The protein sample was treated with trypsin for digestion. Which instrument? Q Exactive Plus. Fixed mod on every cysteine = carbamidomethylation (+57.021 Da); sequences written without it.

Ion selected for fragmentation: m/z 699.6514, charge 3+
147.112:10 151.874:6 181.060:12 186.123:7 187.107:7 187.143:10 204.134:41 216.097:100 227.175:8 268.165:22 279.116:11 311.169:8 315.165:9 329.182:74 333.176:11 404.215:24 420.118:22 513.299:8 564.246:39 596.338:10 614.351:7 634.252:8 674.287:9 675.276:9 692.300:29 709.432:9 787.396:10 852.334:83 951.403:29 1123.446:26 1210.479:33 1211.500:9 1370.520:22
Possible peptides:
- SQLLATLCSGDVCQCAEGK [99%]
Chemical formula: C83H141N25O32S3
Precursor mass error: -0.6 ppm
Explained intensity: 88%
Backbone bonds with an ion: 15 of 18
Ion assignments: {"y1": 147.11, "y2-H2O": 186.12, "y2-NH3": 187.11, "y2": 204.13, "b2": 216.10, "int(LL)": 227.18, "b3-H2O": 311.17, "y3-H2O": 315.17, "b3": 329.18, "y3": 333.18, "y4": 404.22, "int(CSGD)": 420.12, "b5": 513.30, "y5": 564.25, "b6-H2O": 596.34, "b6": 614.35, "y6-H2O": 674.29, "y6-NH3": 675.28, "y6": 692.30, "b7-H2O": 709.43, "y7": 852.33, "y8": 951.40, "y10": 1123.45, "y11": 1210.48, "y12": 1370.52}